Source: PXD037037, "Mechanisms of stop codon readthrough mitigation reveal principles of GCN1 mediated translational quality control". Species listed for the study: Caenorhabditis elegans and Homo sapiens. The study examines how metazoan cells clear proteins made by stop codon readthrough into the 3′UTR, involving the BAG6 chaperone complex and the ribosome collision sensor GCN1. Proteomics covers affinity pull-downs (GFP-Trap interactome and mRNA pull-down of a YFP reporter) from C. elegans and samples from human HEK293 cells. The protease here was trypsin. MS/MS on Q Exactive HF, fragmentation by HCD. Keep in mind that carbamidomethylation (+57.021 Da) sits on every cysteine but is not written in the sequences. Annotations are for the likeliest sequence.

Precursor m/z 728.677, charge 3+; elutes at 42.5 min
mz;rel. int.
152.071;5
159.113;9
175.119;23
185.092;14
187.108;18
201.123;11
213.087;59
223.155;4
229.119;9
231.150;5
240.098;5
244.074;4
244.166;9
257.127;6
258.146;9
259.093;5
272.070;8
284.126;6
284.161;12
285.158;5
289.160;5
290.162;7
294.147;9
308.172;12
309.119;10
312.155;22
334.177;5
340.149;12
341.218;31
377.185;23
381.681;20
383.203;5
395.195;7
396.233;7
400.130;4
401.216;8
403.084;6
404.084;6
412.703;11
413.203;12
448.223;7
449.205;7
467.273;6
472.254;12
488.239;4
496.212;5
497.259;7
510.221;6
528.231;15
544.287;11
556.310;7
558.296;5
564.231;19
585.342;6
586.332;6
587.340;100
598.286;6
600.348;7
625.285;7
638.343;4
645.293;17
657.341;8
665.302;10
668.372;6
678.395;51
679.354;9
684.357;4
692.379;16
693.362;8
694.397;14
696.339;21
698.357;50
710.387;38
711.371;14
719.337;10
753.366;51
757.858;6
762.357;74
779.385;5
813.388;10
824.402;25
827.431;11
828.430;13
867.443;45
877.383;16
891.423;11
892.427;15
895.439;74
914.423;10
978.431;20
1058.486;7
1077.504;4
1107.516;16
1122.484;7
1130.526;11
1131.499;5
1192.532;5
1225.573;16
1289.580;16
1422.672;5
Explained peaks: 895.439 b10, 762.357 y6, 753.366 b8, 698.357 y6-64, 867.443 a10, 824.402 b9, 175.119 y1, 377.185 b8(2+), 312.155 int(PDV), 381.681 y6(2+), 978.431 y8, 645.293 y11(2+), 1289.580 y11, 1107.516 b12, 1225.573 y11-64, 877.383 y7, 528.231 int(PDVTD), 413.203 int(PDVT), 308.172 b3-17, 412.703 b9(2+), 665.302 y5, 813.388 y7-64, 625.285 int(PDVTDP), 448.223 b10(2+), 396.233 b4, 467.273 b5, 284.126 int(APD), 1192.532 y10, 1422.672 b15, 488.239 b11-17(2+), 1077.504 y9, 638.343 b7
Call: RPAAAGNDAAPDVTDPSQM[Oxidation]QR [high]
Chemical formula: C87H142N30O34S
Calculated mass: 2183.0025 Da
Explained intensity: 44%
Cleavages seen: 13 of 20
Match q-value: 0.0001
Source protein: Mitochondrial import receptor subunit TOM20 homolog (tomm-20, Q19766)
Neutral mass: 2183.009 Da
Order not shown by the fragments: R1-A4, G6-N7, S17-Q20